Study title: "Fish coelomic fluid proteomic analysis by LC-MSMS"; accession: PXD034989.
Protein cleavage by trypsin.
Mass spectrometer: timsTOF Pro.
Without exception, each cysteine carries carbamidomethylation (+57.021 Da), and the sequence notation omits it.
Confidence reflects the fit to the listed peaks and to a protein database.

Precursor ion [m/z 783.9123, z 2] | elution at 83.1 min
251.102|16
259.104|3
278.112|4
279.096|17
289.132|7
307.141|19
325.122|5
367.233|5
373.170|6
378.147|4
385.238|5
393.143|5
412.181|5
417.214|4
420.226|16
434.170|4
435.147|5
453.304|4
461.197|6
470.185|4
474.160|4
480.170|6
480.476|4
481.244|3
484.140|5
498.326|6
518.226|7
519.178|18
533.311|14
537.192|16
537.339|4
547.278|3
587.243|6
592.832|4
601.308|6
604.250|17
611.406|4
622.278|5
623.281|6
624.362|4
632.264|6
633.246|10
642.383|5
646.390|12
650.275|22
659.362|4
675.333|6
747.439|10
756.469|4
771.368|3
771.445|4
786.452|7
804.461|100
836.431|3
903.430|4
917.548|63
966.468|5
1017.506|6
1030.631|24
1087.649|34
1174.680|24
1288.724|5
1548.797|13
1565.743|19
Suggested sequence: DYNSGLIGTLLICK
Estimated confidence: confident, 99%
Other contenders: none close
Molecular formula: C69H115N17O22S
Theoretical neutral mass: 1565.8123 Da
Precursor error: -1.5 ppm
Neutral mass: 1565.810 Da
Fragment annotation:
y2 307.141
y3 420.226
y4 533.311
y5 646.390
y6 747.439
y7 804.461
y8 917.548
y9 1030.631
y10 1087.649
y11 1174.680
y12 1288.724
b2 279.096
b3 393.143
b4 480.170
b5 537.192
b6 650.275
y2-H2O 289.132
y7-H2O 786.452
b5-H2O 519.178
b6-H2O 632.264
b6-NH3 633.246
a2 251.102
a6 622.278
internal NSG 259.104
internal YN 278.112